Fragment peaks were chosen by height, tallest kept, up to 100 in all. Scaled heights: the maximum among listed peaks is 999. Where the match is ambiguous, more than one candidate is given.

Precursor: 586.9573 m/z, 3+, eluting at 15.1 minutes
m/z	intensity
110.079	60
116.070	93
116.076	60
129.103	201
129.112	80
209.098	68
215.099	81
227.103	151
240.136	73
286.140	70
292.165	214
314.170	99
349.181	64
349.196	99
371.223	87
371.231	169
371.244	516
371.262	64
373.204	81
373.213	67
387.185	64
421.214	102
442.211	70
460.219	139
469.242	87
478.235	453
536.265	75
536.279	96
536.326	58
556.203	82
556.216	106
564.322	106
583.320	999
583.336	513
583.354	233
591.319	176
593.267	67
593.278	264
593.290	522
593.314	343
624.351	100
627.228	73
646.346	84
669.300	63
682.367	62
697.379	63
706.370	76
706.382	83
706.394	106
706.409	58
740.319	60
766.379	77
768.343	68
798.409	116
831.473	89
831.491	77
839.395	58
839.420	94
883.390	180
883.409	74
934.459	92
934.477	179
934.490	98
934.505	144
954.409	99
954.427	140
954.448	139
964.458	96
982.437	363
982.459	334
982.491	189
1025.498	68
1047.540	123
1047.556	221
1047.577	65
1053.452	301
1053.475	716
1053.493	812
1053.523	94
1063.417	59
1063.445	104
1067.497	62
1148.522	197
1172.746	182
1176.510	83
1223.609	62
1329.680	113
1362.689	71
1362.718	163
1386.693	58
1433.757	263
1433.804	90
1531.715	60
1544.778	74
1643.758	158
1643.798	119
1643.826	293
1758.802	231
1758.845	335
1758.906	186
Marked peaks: 1053.493: b10; 593.290: y5; 982.437: b9; 1758.845: p; 227.103: y2-H2O; 954.448: a9; 1643.798: b15; 564.322: b5; 314.170: b3; 116.070: y1; 706.382: y6; 373.204: y3; 215.099: b2; 766.379: b7; 536.265: y4; 1544.778: y14; 1223.609: b12
Candidate: VDVIHSDTDALGYKEP, 0.99
Mods: none
Matched intensity: 21%
Source protein: Lipase member H (LIPH, Q8WWY8)
Precursor neutral mass: 1757.850 Da
Order not shown by the fragments: V1-D2, I4-H5, S6-D7, T8-D9, K14-E15

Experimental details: The sample material stems from Homo sapiens. Experimental condition: run type: fraction series; strain: IHW09090; material: HLA-homozygous B lymphoblastoid cells; medium: RPMI with 15% fetal bovine serum and sodium pyruvate; extract: HLA-DQ-bound peptides (SPVL3 antibody affinity eluate); fraction: RP-HPLC fraction 19. There was no protease digestion in this experiment. MS used: TripleTOF 5600.